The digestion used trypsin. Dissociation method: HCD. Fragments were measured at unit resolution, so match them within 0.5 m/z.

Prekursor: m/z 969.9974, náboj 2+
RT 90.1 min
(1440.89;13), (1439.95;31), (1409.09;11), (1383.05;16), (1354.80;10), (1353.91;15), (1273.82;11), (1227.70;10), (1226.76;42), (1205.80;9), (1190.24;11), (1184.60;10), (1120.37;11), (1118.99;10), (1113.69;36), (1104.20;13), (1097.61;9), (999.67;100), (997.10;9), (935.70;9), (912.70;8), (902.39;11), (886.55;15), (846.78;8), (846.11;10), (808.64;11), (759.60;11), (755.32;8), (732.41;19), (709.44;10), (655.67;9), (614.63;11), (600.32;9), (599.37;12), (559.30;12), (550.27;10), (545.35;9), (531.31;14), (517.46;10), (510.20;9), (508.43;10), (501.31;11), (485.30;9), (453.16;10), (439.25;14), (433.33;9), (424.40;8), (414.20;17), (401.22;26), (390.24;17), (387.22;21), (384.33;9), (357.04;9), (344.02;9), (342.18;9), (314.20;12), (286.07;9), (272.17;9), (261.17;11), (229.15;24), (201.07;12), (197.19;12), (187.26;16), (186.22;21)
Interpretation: DIDGVGGVLNPAVNLDQSR [99%]
Modifications: none
Chemical formula: C81H135N25O30
Calculated mass: 1937.9807 Da
Intensity explained: 40%
Bond coverage: 11 of 18
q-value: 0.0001
Protein match: Outer membrane protein SlpA (slpA, Q9RRB6)
Position in protein: 907-925
Species: Deinococcus radiodurans
Observed mass: 1937.980 Da
Matched peaks:
* 999.67 = y9
* 1226.76 = y11
* 1113.69 = y10
* 1439.95 = y14
* 401.22 = b4
* 229.15 = b2
* 732.41 = y6
* 390.24 = y3
* 1383.05 = y13
* 1440.89 = y14 M+1
* 808.64 = b9-H2O
* 902.39 = y8
* 1227.70 = y11 M+1
* 344.02 = b3